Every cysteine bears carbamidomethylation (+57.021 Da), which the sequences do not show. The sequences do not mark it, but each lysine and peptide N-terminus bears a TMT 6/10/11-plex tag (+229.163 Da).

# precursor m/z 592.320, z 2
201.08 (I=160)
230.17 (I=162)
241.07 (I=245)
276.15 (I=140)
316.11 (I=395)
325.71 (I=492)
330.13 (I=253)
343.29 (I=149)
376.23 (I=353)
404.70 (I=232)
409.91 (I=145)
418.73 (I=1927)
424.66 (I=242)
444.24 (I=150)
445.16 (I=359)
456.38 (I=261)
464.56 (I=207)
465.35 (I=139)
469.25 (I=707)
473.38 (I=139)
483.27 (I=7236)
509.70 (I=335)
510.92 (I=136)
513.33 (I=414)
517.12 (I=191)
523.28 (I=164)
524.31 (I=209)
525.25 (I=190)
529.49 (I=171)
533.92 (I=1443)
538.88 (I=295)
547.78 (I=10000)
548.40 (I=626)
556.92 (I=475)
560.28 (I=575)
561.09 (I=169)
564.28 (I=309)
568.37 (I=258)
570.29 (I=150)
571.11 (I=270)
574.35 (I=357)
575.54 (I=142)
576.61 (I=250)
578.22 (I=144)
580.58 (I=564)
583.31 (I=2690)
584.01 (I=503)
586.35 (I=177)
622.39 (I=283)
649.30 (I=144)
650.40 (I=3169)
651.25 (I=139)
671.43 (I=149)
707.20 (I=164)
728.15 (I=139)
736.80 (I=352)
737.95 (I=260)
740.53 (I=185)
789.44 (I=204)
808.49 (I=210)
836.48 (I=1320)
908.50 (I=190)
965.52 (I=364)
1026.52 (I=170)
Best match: LLGHWEEA (99%)
Modifications: only the fixed ones; Elemental formula: C52[13C]4H83N12[15N]O15; Observed mass: 1182.625 Da; Order taken from the database: L1-L2
Fragment assignments:
201.08 (I=160) (unknown)
230.17 (I=162) (unknown)
241.07 (I=245) (unknown)
276.15 (I=140) (unknown)
316.11 (I=395) (unknown)
325.71 (I=492) (unknown)
330.13 (I=253) (y3-H2O)
343.29 (I=149) (unknown)
376.23 (I=353) (unknown)
404.70 (I=232) (unknown)
409.91 (I=145) (unknown)
418.73 (I=1927) (b5++)
424.66 (I=242) (unknown)
444.24 (I=150) (unknown)
445.16 (I=359) (unknown)
456.38 (I=261) (b2)
464.56 (I=207) (unknown)
465.35 (I=139) (unknown)
469.25 (I=707) (unknown)
473.38 (I=139) (unknown)
483.27 (I=7236) (b6++)
509.70 (I=335) (unknown)
510.92 (I=136) (unknown)
513.33 (I=414) (b3)
517.12 (I=191) (unknown)
523.28 (I=164) (unknown)
524.31 (I=209) (unknown)
525.25 (I=190) (unknown)
529.49 (I=171) (unknown)
533.92 (I=1443) (unknown)
538.88 (I=295) (unknown)
547.78 (I=10000) (b7++)
548.40 (I=626) (unknown)
556.92 (I=475) (unknown)
560.28 (I=575) (unknown)
561.09 (I=169) (unknown)
564.28 (I=309) (unknown)
568.37 (I=258) (unknown)
570.29 (I=150) (unknown)
571.11 (I=270) (unknown)
574.35 (I=357) (unknown)
575.54 (I=142) (unknown)
576.61 (I=250) (unknown)
578.22 (I=144) (unknown)
580.58 (I=564) (unknown)
583.31 (I=2690) (parent-H2O++)
584.01 (I=503) (unknown)
586.35 (I=177) (unknown)
622.39 (I=283) (a4)
649.30 (I=144) (unknown)
650.40 (I=3169) (b4)
651.25 (I=139) (b4 isotope)
671.43 (I=149) (unknown)
707.20 (I=164) (unknown)
728.15 (I=139) (unknown)
736.80 (I=352) (unknown)
737.95 (I=260) (unknown)
740.53 (I=185) (unknown)
789.44 (I=204) (unknown)
808.49 (I=210) (a5)
836.48 (I=1320) (b5)
908.50 (I=190) (unknown)
965.52 (I=364) (b6)
1026.52 (I=170) (unknown)

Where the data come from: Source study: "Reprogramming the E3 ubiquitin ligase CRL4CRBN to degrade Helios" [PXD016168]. The sample analysed here came from Homo sapiens. Proteins were digested with trypsin. Which instrument and fragmentation? Orbitrap Fusion Lumos and CID. Fragments were measured at unit resolution, so match them within 0.5 m/z.